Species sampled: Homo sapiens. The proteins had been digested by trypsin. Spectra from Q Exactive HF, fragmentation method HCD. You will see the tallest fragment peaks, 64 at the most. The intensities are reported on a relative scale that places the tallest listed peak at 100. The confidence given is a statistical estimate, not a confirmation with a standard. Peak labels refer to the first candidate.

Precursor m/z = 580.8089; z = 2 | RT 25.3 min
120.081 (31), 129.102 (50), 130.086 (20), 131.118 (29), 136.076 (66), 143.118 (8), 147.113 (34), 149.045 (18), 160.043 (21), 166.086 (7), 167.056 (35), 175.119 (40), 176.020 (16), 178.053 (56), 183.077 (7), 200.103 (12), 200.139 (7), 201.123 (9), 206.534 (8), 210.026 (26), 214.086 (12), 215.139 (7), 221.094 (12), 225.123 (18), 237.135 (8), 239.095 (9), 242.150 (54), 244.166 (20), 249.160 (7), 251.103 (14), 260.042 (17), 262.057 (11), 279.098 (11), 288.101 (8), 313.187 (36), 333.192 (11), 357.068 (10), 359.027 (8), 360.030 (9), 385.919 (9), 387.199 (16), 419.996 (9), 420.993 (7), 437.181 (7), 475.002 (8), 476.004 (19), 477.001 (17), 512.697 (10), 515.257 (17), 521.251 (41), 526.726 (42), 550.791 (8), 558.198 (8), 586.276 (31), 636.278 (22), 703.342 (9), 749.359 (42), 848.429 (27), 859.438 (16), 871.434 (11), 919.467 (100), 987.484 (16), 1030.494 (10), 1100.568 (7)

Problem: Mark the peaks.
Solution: 175.119 = y1 +R, 521.251 = y5, 636.278 = y6 +D, 749.359 = y7 +I, 848.429 = y8 +V, 919.467 = y9 +A, 242.150 = b2 +IQ, 313.187 = b3 +A, 1030.494 = y10-NH3, 515.257 = y10-H2O²⁺, 225.123 = b2-NH3

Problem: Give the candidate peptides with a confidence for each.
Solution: IQAVIDSGVCR
Assignment confidence: 99%

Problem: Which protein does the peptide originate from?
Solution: Importin subunit alpha-6 (KPNA5, O15131), residues 290 to 300; it is shared, with other genes numbering 1.